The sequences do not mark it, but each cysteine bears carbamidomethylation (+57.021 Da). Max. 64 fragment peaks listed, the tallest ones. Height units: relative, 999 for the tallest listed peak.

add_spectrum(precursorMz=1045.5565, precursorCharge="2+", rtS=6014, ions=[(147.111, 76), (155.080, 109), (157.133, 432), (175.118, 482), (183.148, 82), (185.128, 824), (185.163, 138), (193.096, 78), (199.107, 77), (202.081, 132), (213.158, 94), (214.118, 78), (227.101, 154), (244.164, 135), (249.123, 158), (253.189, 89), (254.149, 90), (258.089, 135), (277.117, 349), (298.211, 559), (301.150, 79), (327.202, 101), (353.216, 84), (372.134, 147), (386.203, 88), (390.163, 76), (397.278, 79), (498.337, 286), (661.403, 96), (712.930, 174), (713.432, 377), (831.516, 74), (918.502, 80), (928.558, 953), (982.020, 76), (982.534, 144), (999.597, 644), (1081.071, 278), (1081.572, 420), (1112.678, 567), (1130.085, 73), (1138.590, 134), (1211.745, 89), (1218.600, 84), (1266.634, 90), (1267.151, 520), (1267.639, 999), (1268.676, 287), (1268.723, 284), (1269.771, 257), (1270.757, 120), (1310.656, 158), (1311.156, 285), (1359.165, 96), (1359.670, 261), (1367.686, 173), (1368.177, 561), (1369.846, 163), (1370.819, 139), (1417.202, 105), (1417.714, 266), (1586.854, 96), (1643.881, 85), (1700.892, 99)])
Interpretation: FELGGGCTGVIAPGLYPLLR (confidence 0.99)
Modified residues: only the fixed ones
Formula: C96H152N24O26S
Calculated mass: 2089.1030 Da
Share of listed intensity explained: 27%
Cleavages seen: 12 of 19
Taxon: Nitrospira moscoviensis
Stretches of unproven order: F1-E2, G6-G9, G14-L15, P17-L19
Labelled peaks: y_1 = 175.118, a_2 = 249.123, b_2 = 277.117, y_4 = 498.337, y_5 = 661.403, y_7 = 831.516, y_8 = 928.558, y_9 = 999.597, y_10 = 1112.678, y_11 = 1211.745, y_15 = 1586.854, y_16 = 1643.881, y_17 = 1700.892

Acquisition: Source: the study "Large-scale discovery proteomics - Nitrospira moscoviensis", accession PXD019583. The sample originates from Nitrospira moscoviensis. Experimental condition: run type: fraction series; strain: M-1; genome: NZ_CP011801.1; material: cells; medium: NOB mineral salts medium with nitrite; setting: membrane bioreactor, steady state; extract: soluble protein fraction, high pH reversed-phase fractionated; fraction: high pH fraction 8. enzyme=trypsin. Spectra from Q Exactive.